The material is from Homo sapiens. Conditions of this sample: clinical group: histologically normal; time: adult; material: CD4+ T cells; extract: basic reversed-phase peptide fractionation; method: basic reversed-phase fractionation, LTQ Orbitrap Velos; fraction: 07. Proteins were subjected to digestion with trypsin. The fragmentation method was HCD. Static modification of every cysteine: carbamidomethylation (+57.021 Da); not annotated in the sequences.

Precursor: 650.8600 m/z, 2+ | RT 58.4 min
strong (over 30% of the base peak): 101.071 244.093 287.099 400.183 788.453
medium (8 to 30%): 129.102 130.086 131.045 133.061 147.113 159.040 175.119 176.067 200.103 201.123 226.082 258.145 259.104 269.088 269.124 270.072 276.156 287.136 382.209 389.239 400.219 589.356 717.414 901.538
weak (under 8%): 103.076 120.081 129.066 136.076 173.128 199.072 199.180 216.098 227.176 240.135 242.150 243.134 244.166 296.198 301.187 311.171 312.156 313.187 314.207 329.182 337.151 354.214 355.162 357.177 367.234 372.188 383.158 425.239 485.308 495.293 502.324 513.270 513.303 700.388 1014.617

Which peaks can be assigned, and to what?
287.099 b2, 788.453 y7, 400.183 b3, 101.071 imm(Q), 159.040 b1, 147.113 y1, 129.102 y1-H2O, 389.239 y3, 901.538 y8, 589.356 y5, 258.145 y2-H2O, 276.156 y2, 287.136 int AQS, 270.072 b2-NH3, 130.086 y1-NH3, 400.219 int IAQS, 131.045 a1, 269.124 int AQS-H2O, 200.103 int AQ, 269.088 b2-H2O, 717.414 y6, 259.104 a2, 201.123 int SL, 199.180 int LI-CO, 329.182 int QSL, 243.134 int LE, 227.176 int LI, 502.324 y4, 216.098 int QS, 513.270 b4, 314.207 int SLL, 372.188 a3, 296.198 int SLL-H2O, 313.187 int IAQ, 1014.617 y9, 700.388 y6-NH3, 383.158 b3-NH3, 173.128 int SL-CO, 311.171 int QSL-H2O, 242.150 int QL

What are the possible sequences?
[Carbamyl]-DQLIAQSLLEK, very strong

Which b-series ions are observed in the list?
b1, b2, b3 and b4.

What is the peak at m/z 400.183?
The peak at m/z 400.183 comes from b3, that is, the first 3 residues (DQL), charge 1+.